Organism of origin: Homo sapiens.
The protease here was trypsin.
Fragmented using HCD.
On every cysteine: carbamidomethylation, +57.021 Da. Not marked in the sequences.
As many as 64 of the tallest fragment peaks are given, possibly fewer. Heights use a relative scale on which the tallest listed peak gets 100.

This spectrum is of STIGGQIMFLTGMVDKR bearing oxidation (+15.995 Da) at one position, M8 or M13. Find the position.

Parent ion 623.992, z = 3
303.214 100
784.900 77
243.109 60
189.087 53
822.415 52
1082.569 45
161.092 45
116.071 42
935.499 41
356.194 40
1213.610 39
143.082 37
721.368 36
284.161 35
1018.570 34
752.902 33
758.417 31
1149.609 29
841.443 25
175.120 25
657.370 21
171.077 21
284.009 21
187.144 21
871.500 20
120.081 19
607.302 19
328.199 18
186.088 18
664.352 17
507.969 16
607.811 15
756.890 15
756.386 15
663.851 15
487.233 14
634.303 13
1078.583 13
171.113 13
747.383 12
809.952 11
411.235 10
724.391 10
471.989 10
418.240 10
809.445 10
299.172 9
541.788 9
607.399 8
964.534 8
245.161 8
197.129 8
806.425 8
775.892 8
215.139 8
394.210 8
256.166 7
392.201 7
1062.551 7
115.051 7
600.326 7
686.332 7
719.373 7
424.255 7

Ion evidence (y7 at 822.415, y8 at 935.499 and y9 at 1082.569) fits M13, not M8. Localized to M13: STIGGQIMFLTGM[+15.9949]VDKR.

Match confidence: 99%
Fragment matches: 303.214 y2, 784.900 y14²⁺, 243.109 internal GGQ, 189.087 b2, 822.415 y7, 1082.569 y9, 161.092 a2, 935.499 y8, 356.194 internal IGGQ, 1213.610 y10, 721.368 y6, 284.161 b3-H2O, 1018.570 y9-CH4SO, 752.902 y14-CH4SO²⁺, 758.417 y7-CH4SO, 1149.609 b11, 841.443 y15²⁺, 175.120 y1, 657.370 y6-CH4SO, 171.077 b2-H2O, 187.144 internal TI-CO, 871.500 y8-CH4SO, 120.081 immonium F, 607.302 y10²⁺, 186.088 internal GQ, 664.352 y5, 756.890 y13²⁺ M+1, 756.386 y13²⁺, 663.851 y11²⁺, 171.113 internal IG, 747.383 y13-H2O²⁺, 809.952 y15-CH4SO²⁺ M+1, 724.391 y13-CH4SO²⁺, 418.240 y3, 809.445 y15-CH4SO²⁺, 299.172 internal GQI, 541.788 y9²⁺, 197.129 internal TI-H2O, 775.892 y14-H2O²⁺, 215.139 internal TI, 392.201 internal IMF, 115.051 internal GG, 719.373 y12-NH3²⁺